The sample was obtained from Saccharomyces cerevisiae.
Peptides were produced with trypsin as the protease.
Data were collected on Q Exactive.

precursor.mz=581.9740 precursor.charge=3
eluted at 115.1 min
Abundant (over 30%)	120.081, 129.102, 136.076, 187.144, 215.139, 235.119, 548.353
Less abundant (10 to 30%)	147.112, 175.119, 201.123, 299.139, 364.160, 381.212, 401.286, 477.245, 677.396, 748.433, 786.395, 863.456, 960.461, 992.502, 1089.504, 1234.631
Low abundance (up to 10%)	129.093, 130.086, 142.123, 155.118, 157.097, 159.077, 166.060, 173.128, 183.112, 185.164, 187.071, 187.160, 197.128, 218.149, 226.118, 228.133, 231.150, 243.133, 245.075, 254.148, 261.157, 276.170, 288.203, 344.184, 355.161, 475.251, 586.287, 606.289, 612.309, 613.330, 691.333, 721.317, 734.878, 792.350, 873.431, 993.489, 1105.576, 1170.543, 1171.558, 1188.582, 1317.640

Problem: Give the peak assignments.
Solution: {"imm F": 120.081, "y4": 548.353, "y6": 748.433, "y7": 863.456, "y5": 677.396, "internal PHE": 364.160, "y1": 175.119, "y8": 992.502, "y3": 401.286, "y10": 1234.631, "internal PHEL": 477.245, "internal PHELE": 606.289, "y2": 288.203, "internal PHELEN[Deamidated]": 721.317, "b2": 276.170, "y12^2": 734.878}

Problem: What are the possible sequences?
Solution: FKPHELEN[Deamidated]AEFLLR - 0.99